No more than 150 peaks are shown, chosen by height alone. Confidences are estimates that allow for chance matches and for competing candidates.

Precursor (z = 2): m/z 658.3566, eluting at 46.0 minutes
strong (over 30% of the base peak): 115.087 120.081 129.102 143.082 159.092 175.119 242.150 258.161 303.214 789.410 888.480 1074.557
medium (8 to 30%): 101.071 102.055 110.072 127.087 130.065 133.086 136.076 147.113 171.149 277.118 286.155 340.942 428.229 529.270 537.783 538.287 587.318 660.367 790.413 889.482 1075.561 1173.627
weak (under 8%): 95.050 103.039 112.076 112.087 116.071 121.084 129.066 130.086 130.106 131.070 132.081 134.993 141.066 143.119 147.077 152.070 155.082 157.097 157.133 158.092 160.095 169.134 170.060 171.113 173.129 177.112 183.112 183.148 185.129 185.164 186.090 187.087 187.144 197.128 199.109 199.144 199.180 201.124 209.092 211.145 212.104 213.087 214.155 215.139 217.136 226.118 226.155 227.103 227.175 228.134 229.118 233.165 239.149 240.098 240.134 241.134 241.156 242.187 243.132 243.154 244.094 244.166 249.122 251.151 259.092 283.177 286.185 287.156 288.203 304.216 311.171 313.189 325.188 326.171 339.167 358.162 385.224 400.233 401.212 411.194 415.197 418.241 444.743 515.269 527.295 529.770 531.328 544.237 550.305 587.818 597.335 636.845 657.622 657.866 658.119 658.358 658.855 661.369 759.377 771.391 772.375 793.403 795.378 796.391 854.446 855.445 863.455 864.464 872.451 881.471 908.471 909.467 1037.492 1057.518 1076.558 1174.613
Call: (carb)-VVWVEEIDKR
ID confidence: 0.45
Competing matches: (carb)-VVWVEELDKR (0.45)
These differ only by I and L, which have the same mass.
Measured neutral mass: 1314.699 Da
Matched peaks, taking the likeliest candidate:
- imm(W), 159.092
- y2, 303.214
- b1, 143.082
- y6, 789.410
- y7, 888.480
- y8, 1074.557
- b2, 242.150
- y1, 175.119
- a1, 115.087
- internal-VW-CO, 258.161
- y8 isotope, 1075.561
- internal-VW, 286.155
- y7 isotope, 889.482
- y6 isotope, 790.413
- y8++, 537.783
- y5, 660.367
- b3, 428.229
- imm(E), 102.055
- y8-NH3++, 529.270
- y9++, 587.318
- y9, 1173.627
- y8++ isotope, 538.287
- y4, 531.328
- y2 isotope, 304.216
- internal-VE-CO, 201.124
- imm(W) isotope, 160.095
- prec++, 658.358
- a3, 400.233
- y9++ isotope, 587.818
- y3, 418.241
- internal-EI-CO, 215.139
- y5 isotope, 661.369
- internal-WVE, 415.197
- y7++, 444.743
- a2, 214.155
- internal-VWV, 385.224
- y8-NH3++ isotope, 529.770
- internal-VE, 229.118
- b4, 527.295
- y1-NH3, 158.092
- internal-WVEE, 544.237
- y2-NH3, 286.185
- prec++ isotope, 658.855
- internal-VW isotope, 287.156
- internal-VEE, 358.162
- y8 2nd isotope, 1076.558
- b2 isotope, 243.154
- internal-EE, 259.092
- y3-NH3, 401.212
- imm(R-NH3), 112.087
- internal-EI, 243.132

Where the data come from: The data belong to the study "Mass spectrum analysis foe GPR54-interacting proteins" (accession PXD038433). Organism(s): Mus musculus. Sample conditions: strain: RAW264.7; material: macrophage cell line whole-cell lysate; time: 20 minutes; extract: anti-Gpr54 immunoprecipitation, on-bead tryptic digest. Proteolytic enzyme: trypsin. Which instrument and fragmentation? Q Exactive and HCD.